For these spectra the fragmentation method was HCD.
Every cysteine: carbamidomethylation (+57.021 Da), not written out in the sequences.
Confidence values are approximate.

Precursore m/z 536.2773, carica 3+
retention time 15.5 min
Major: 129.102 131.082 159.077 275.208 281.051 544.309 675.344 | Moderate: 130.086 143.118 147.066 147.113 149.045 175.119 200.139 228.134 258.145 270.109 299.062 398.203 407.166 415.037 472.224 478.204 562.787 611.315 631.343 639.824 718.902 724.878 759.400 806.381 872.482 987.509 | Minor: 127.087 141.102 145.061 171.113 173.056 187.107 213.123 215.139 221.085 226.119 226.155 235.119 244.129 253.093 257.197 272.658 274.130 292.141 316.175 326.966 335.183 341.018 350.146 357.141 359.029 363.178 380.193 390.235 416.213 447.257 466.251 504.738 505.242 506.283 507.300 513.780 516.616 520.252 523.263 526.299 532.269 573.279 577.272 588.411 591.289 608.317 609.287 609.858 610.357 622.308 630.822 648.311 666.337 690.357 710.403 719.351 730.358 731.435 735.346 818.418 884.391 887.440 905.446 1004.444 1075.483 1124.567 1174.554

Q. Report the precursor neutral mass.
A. 1605.810 Da; that is (m/z − 1.00728) times 3.

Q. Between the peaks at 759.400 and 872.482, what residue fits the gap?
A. Spacing 113.082 -> leucine or isoleucine (L/I), residue mass 113.084.

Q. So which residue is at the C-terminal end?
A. Lysine [K].

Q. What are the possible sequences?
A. SAVAGPHDIGASPGDKK (prob. 99%)

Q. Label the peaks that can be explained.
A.
ion	m/z
y1-H2O	129.102
y1-NH3	130.086
a2	131.082
internal AV-CO	143.118
internal GD-CO	145.061
y1	147.113
b2	159.077
internal AV	171.113
internal GD	173.056
y3-NH3++	187.107
internal AGP	226.119
internal VAG	228.134
internal PH	235.119
internal DK	244.129
internal HD	253.093
y2-H2O	257.197
b3	258.145
internal PGD	270.109
y5++	272.658
y2	275.208
internal GPH	292.141
y6++	316.175
internal PHD	350.146
internal SPGD	357.141
internal AGPH	363.178
y3	390.235
internal PGDK	398.203
internal GPHD	407.166
y4	447.257
internal PHDIG	520.252
y5-H2O	526.299
y5	544.309
y11++	562.787
internal PHDIGA	591.289
y12++	611.315
y13-H2O++	630.822
y6	631.343
y13++	639.824
y14-H2O++	666.337
y14++	675.344
y15++	724.878
b8	735.346
y8	759.400
y9	872.482
b10-H2O	887.440
b10	905.446
y10	987.509
y11	1124.567

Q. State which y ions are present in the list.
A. y1, y2, y3, y4, y5, y6, y8, y9, y10, y11, y12, y13, y14 and y15.

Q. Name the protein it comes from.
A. DIS3-like exonuclease 2 (DIS3L2, Q8IYB7), residues 20 to 36.

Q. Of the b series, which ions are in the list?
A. b2, b3, b8 and b10.